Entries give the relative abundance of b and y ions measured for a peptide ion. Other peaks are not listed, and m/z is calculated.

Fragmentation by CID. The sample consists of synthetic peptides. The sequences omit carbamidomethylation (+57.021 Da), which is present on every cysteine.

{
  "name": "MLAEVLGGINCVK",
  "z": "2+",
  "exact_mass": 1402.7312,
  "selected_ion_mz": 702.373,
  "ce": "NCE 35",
  "moz": [245.1318, 246.1812, 316.1689, 374.1945, 406.2119, 445.2115, 480.2708, 520.2548, 544.2800, 580.3106, 633.3389, 636.8527, 657.3640, 690.3604, 714.3855, 747.3818, 771.4069, 860.4658, 884.4910, 959.5342, 998.5339, 1088.5769, 1158.5646, 1159.6140, 1257.6329, 1272.6980],
  "relInt": [4, 3, 4, 2, 6, 9, 1, 37, 21, 14, 8, 3, 49, 33, 10, 100, 9, 55, 24, 18, 5, 7, 3, 11, 13, 1],
  "assignment": ["b_2", "y_2", "b_3", "y_7++", "y_3", "b_4", "y_9++", "y_4", "b_5", "y_11++", "y_5", "y_12++", "b_6", "y_6", "b_7", "y_7", "b_8", "y_8", "b_9", "y_9", "b_10", "y_10", "b_11", "y_11", "b_12", "y_12"]
}

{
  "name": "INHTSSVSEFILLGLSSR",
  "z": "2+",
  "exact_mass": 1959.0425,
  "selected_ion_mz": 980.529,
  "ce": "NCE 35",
  "moz": [349.1830, 365.1932, 462.2671, 466.2408, 478.2276, 503.3082, 519.2885, 553.2729, 608.3038, 611.3455, 632.3726, 640.3049, 704.3958, 721.3879, 739.3734, 745.4567, 747.9117, 798.4356, 806.4407, 826.4053, 858.5407, 866.9650, 893.4727, 923.9865, 955.4479, 1005.6091, 1102.5164, 1134.6517, 1215.6005, 1221.6837, 1320.7522, 1328.6844, 1407.7842, 1441.7686, 1494.8163, 1498.7900, 1595.8639, 1611.8740, 1698.9061, 1732.9229, 1785.9381],
  "relInt": [9, 4, 6, 8, 1, 2, 48, 5, 2, 1, 32, 4, 8, 18, 19, 44, 4, 3, 2, 8, 70, 100, 5, 22, 15, 25, 17, 15, 29, 75, 19, 26, 21, 36, 43, 6, 27, 10, 2, 2, 2],
  "assignment": ["y_3", "b_3", "y_4", "b_4", "b_9++", "y_9++", "y_5", "b_5", "b_11++", "y_11++", "y_6", "b_6", "y_13++", "b_13++", "b_7", "y_7", "y_14++", "y_15++", "b_15++", "b_8", "y_8", "y_16++", "b_17++", "y_17++", "b_9", "y_9", "b_10", "y_10", "b_11", "y_11", "y_12", "b_12", "y_13", "b_13", "y_14", "b_14", "y_15", "b_15", "b_16", "y_16", "b_17"]
}

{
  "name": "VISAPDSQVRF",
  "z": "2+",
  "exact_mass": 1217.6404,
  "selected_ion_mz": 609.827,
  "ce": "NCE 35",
  "moz": [166.0863, 213.1598, 300.1918, 322.1874, 371.2289, 376.1903, 421.2558, 424.7167, 460.2352, 468.2816, 503.7513, 527.2880, 549.3143, 560.2933, 583.3086, 636.3464, 670.3406, 751.3734, 798.3992, 848.4261, 897.4677, 919.4632, 1006.4952, 1053.5687, 1119.5793],
  "relInt": [1, 17, 8, 10, 9, 1, 6, 35, 6, 1, 25, 17, 2, 6, 1, 5, 1, 3, 2, 100, 5, 14, 81, 1, 1],
  "assignment": ["y_1", "b_2", "b_3", "y_2", "b_4", "y_6++", "y_3", "y_7++", "y_8++", "b_5", "y_9++", "b_10++", "y_4", "y_10++", "b_6", "y_5", "b_7", "y_6", "b_8", "y_7", "b_9", "y_8", "y_9", "b_10", "y_10"]
}

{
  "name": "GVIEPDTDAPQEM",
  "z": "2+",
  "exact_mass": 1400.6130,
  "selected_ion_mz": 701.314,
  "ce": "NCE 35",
  "moz": [270.1812, 279.1009, 399.2238, 407.1595, 496.2766, 504.2122, 575.2494, 611.3035, 690.2763, 712.3512, 791.3240, 827.3781, 898.4153, 906.3510, 995.4680, 1003.4037, 1123.5266, 1132.4463, 1245.5304, 1252.5692],
  "relInt": [9, 2, 39, 1, 1, 40, 12, 4, 6, 8, 3, 13, 39, 1, 2, 100, 9, 16, 1, 6],
  "assignment": ["b_3", "y_2", "b_4", "y_3", "b_5", "y_4", "y_5", "b_6", "y_6", "b_7", "y_7", "b_8", "b_9", "y_8", "b_10", "y_9", "b_11", "y_10", "y_11", "b_12"]
}

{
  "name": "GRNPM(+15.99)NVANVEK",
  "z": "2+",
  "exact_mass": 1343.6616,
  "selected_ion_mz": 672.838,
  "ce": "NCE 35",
  "moz": [214.1299, 276.1554, 328.1728, 330.1898, 375.2238, 387.2112, 393.1898, 425.2256, 460.7289, 485.7298, 489.2667, 509.2553, 535.2640, 560.3038, 566.2768, 572.2609, 599.7853, 644.3273, 659.3723, 686.3039, 773.4152, 785.3723, 856.4094, 920.4506, 970.4523, 1017.5034, 1069.5208, 1131.5463, 1198.5634],
  "relInt": [16, 45, 23, 1, 26, 2, 3, 2, 1, 32, 45, 21, 42, 74, 5, 23, 32, 18, 18, 20, 13, 71, 68, 4, 59, 31, 100, 14, 94],
  "assignment": ["b_2", "y_2", "b_3", "y_6++", "y_3", "y_7++", "b_7++", "b_4", "y_8++", "b_9++", "y_4", "y_9++", "b_10++", "y_5", "y_10++", "b_5", "b_11++", "y_11++", "y_6", "b_6", "y_7", "b_7", "b_8", "y_8", "b_9", "y_9", "b_10", "y_10", "b_11"]
}

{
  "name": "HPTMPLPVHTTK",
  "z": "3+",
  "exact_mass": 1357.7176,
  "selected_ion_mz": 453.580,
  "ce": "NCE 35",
  "moz": [147.1128, 175.1077, 234.1072, 235.1190, 243.6372, 248.1605, 282.6336, 293.1714, 336.1666, 339.1756, 341.6978, 349.2082, 387.7020, 398.2398, 437.2362, 467.2071, 486.2671, 505.7657, 512.2864, 556.2895, 562.8102, 564.2599, 585.3355, 611.3367, 677.3439, 682.3882, 774.3967, 795.4723, 873.4651, 892.5251, 1023.5656],
  "relInt": [1, 13, 3, 12, 2, 1, 36, 1, 1, 10, 82, 3, 8, 39, 4, 100, 7, 5, 4, 5, 24, 15, 8, 35, 30, 97, 1, 8, 1, 2, 1],
  "assignment": ["y_1", "y_3++", "b_4++", "b_2", "y_4++", "y_2", "b_5++", "y_5++", "b_3", "b_6++", "y_6++", "y_3", "b_7++", "y_7++", "b_8++", "b_4", "y_4", "b_9++", "y_9++", "b_10++", "y_10++", "b_5", "y_5", "y_11++", "b_6", "y_6", "b_7", "y_7", "b_8", "y_8", "y_9"]
}